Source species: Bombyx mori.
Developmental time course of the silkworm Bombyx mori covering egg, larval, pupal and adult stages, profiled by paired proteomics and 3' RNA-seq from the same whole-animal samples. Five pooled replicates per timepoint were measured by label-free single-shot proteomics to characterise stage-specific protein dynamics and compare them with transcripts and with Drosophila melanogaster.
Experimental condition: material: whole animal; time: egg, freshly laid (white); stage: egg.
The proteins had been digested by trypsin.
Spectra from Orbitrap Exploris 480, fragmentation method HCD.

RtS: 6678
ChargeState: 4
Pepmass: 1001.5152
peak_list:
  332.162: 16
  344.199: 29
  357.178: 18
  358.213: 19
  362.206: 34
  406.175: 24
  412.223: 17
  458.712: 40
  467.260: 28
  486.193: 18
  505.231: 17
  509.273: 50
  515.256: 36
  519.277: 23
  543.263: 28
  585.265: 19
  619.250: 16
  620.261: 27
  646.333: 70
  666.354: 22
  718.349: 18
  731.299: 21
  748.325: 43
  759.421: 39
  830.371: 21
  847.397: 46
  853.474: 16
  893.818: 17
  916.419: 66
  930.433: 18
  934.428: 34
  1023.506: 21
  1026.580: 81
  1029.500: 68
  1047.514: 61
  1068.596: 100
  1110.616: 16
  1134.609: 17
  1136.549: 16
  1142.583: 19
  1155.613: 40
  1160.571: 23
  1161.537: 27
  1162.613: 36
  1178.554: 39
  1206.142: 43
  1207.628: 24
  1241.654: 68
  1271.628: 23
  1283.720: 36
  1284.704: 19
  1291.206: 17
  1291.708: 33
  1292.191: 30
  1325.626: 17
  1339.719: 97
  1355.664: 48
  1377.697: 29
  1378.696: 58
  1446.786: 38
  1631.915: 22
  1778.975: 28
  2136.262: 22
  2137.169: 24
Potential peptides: {"VYNQDQVSIMFPVASGMPFIFK(cam)YKEPAVIHFQSK": "85%"}
Modifications: carbamidomethylation on K22
Molecular formula: C188H280N44O49S2
Calculated mass: 4002.0212 Da
Matched intensity: 68%
Annotated peaks: internal SIM 332.162; y3-H2O 344.199; internal PFI 358.213; y3 362.206; internal YNQ 406.175; internal PVASG 412.223; internal NQDQ 486.193; y4 509.273; internal PVASGM 543.263; b5 620.261; y5 646.333; b6-NH3 731.299; b6 748.325; y6 759.421; b7-NH3 830.371; b7 847.397; b8-H2O 916.419; b8 934.428; y9 1026.580; b9-H2O 1029.500; b9 1047.514; y17^2 1068.596; y10 1155.613; b10-NH3 1161.537; y19^2 1162.613; b10 1178.554; y20^2 1206.142; y21^2 1241.654; y11 1283.720; y22^2 1291.206; y22^2+i 1291.708; b11 1325.626; y23^2 1339.719; y12 1446.786; y13 1631.915; y14 1778.975